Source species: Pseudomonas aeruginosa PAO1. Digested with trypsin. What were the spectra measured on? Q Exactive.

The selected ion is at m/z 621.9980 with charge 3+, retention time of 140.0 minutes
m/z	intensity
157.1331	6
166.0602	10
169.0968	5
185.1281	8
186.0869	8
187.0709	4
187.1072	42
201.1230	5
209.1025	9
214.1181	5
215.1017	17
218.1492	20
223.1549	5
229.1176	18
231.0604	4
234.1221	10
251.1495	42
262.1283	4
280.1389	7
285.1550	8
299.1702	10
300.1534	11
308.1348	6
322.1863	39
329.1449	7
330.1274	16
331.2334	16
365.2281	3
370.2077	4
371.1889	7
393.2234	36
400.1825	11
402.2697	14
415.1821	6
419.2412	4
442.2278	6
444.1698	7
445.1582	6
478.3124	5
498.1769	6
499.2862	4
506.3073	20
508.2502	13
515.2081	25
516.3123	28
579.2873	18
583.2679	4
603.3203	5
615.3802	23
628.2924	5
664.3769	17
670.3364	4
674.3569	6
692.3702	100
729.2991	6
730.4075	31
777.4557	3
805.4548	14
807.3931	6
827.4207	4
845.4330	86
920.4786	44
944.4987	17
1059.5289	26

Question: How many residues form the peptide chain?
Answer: 18 residues.

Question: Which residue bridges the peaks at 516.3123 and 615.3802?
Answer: Gap 99.0679: valine (V), residue mass 99.0684.

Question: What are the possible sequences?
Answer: IHAALDALDVDDVNALAK, almost certain, 99%

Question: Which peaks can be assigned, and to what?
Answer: int AL-CO at 157.1331, int AL at 185.1281, int NA at 186.0869, int DA at 187.0709, int DV-CO at 187.1072, y2-NH3 at 201.1230, int HA at 209.1025, int VN at 214.1181, int DV at 215.1017, y2 at 218.1492, a2 at 223.1549, int LD at 229.1176, int DD at 231.0604, b2 at 251.1495, int HAA at 280.1389, int VNA at 285.1550, int NAL at 299.1702, int ALD at 300.1534, b3 at 322.1863, int DVN at 329.1449, int DVD at 330.1274, y3 at 331.2334, a4 at 365.2281, int NALA at 370.2077, int AALD at 371.1889, b4 at 393.2234, int DVNA at 400.1825, y4 at 402.2697, int DALD at 415.1821, int DDVN at 444.1698, int DVDD at 445.1582, a5 at 478.3124, y5-NH3 at 499.2862, b5 at 506.3073, y5 at 516.3123, b6-H2O at 603.3203, y6 at 615.3802, a7 at 664.3769, b7-H2O at 674.3569, b7 at 692.3702, y7 at 730.4075, a8 at 777.4557, b8 at 805.4548, y8-H2O at 827.4207, y8 at 845.4330, b9 at 920.4786, y9 at 944.4987, y10 at 1059.5289

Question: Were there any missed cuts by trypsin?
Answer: No missed cleavages.